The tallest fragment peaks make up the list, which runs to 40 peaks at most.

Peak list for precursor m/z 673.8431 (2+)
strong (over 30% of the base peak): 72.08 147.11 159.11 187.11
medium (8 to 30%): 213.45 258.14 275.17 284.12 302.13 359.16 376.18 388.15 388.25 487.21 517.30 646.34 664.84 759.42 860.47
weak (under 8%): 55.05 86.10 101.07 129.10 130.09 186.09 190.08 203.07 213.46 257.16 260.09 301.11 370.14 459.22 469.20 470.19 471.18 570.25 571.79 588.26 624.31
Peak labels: 147.11 = y1, 275.17 = y2, 388.25 = y3, 517.30 = y4, 646.34 = y5, 759.42 = y6, 860.47 = y7, 624.31 = y11(2+), 187.11 = b2, 302.13 = b3, 359.16 = b4, 487.21 = b5, 588.26 = b6, 129.10 = y1-H2O, 130.09 = y1-NH3, 257.16 = y2-H2O, 258.14 = y2-NH3, 571.79 = y10-H2O(2+), 284.12 = b3-H2O, 469.20 = b5-H2O, 470.19 = b5-NH3, 570.25 = b6-H2O, 159.11 = a2, 459.22 = a5, 664.84 = prec-H2O(2+), 186.09 = internal GQ, 203.07 = internal SD, 260.09 = internal SDG, 301.11 = internal DGQ, 388.15 = internal SDGQ, 72.08 = imm V, 86.10 = imm L/I, 101.07 = imm Q
Peptide call: VSDGQTLEEIQK, probability 0.99
Molecular formula: C56H95N15O23
Monoisotopic mass: 1345.6725 Da
Precursor error: -0.7 ppm
Intensity explained: 91%
Protein match: Threonine synthase (THR4, J9VI85)
Protein's organism: Cryptococcus neoformans
Neutral mass: 1345.672 Da
Order taken from the database: none

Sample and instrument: The sample under study is from Cryptococcus neoformans VNI. The sample: strain: clinical isolate 2807 (VNI); material: cytoplasmic protein extract of yeast cells; medium: minimal medium. The digesting enzyme was trypsin. The peptides were measured on Q Exactive HF.